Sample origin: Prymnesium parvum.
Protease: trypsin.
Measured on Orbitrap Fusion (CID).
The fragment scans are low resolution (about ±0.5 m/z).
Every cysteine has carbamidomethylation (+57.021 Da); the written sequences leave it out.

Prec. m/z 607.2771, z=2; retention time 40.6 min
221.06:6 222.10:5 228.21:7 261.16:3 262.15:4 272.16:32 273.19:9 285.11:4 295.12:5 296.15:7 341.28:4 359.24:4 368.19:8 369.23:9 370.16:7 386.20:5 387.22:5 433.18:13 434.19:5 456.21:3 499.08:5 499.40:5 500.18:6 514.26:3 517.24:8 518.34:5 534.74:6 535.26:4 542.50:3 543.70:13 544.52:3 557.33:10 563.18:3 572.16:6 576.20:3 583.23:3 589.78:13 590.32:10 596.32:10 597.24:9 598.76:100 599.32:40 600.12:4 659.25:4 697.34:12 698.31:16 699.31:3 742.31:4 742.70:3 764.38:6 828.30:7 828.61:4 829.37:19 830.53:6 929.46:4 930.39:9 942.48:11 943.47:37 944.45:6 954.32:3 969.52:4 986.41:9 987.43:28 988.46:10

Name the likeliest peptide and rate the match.
AGVGTMTYGDGGK
P(correct): 0.99

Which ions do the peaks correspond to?
b3 (228.21); y3 (261.16); b4 (285.11); y4-NH3 (359.24); b5-H2O (368.19); b5 (386.20); y5 (433.18); b6 (517.24); y11++ (543.70); a7 (590.32); y6 (596.32); y7 (697.34); y8 (828.30); y9 (929.46); y10 (986.41)

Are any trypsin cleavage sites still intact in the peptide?
No site was missed.

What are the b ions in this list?
b3, b4, b5 and b6.